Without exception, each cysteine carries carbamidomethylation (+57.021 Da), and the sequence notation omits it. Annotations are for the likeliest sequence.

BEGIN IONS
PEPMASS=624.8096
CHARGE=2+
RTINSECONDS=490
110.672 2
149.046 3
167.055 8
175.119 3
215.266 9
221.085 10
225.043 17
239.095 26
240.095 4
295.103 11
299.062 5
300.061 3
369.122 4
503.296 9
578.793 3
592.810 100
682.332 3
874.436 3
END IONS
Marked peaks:
175.119	y1
503.296	y5
874.436	y9
592.810	parent-CH4SO++
Top candidate: AM[Oxidation]RGQADAASVR (fairly high, 90%)
Modified residues: oxidation on M2
Monoisotopic mass: 1247.6041 Da
Precursor error: +0.5 ppm
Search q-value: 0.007
Protein match: Aspartyl/glutamyl-tRNA(Asn/Gln) amidotransferase subunit B (gatB, Q0RDI4)
Location: 484-495
Species: Frankia alni
Measured neutral mass: 1247.605 Da
Order taken from the database: A1-R3, G4-D7, A8-V11

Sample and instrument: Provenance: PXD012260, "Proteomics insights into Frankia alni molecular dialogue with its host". Species sampled: Frankia alni ACN14a. The sample: strain: ACN14a. The digest was prepared with trypsin. Recorded on Q Exactive.